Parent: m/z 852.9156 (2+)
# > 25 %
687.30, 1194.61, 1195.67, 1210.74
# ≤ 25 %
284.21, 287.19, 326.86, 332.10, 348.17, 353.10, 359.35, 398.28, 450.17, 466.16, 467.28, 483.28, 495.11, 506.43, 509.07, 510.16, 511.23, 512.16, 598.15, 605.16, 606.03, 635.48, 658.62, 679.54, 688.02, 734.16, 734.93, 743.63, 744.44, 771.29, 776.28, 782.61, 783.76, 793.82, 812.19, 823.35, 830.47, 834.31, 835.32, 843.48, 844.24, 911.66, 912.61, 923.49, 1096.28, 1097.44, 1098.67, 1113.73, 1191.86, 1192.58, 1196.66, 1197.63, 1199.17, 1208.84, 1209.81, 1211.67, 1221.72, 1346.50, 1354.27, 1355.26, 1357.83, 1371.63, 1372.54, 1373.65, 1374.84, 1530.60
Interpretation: FALYP[+15.9949]GEEFEFALR 0.65 / anything else 0.35
Observed mass: 1703.817 Da
Fragment annotation: 506.43 -> y4 | 782.61 -> y6 | 911.66 -> y7 | 1097.44 -> y9 | 1210.74 -> y10 | 606.03 -> y10^2 | 1373.65 -> y11 | 687.30 -> y11^2 | 332.10 -> b3 | 495.11 -> b4 | 1192.58 -> y10-H2O | 467.28 -> a4 | 783.76 -> y6 iso1 | 912.61 -> y7 iso1 | 1211.67 -> y10 iso1 | 1374.84 -> y11 iso1

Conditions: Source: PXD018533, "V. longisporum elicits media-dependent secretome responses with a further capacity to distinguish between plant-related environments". Sample organism: Verticillium longisporum. Sample details: strain: Vl43; material: culture supernatant (exoproteome); medium: simulated xylem medium; time: 4 days in test medium after 4 days pre-culture. The proteins were cleaved with trypsin. Precursors were fragmented using CID; instrument: LTQ Orbitrap Velos. Expect fragment mass errors of up to 0.5 m/z.